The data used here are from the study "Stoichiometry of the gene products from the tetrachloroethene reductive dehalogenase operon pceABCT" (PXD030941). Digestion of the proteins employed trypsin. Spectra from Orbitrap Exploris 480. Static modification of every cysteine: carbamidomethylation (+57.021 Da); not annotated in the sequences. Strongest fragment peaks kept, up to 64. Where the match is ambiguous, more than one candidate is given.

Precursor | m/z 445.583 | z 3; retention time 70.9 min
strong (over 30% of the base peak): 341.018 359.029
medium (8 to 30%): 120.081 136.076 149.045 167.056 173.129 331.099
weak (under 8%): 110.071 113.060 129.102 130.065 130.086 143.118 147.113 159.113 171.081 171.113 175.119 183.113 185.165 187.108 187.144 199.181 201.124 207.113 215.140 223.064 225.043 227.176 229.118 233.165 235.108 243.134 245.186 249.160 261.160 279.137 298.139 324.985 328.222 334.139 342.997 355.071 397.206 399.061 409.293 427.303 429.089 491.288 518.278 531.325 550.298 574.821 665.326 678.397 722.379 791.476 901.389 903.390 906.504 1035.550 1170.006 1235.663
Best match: VSLEDLFDRIK
Probability correct: 99%
Mods: none | Chemical formula: C60H99N15O19 | Calculated monoisotopic mass: 1333.7242 Da | Intensity explained: 19% | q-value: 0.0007 | Measured neutral mass: 1333.727 Da | Order taken from the database: D8-I10
Ion assignments:
120.081	imm F
129.102	y1-18
130.086	y1-17
147.113	y1
159.113	a2
187.108	b2
518.278	y8^2+
531.325	y4
574.821	y9^2+
678.397	y5
791.476	y6
906.504	y7
1035.550	y8
1235.663	y10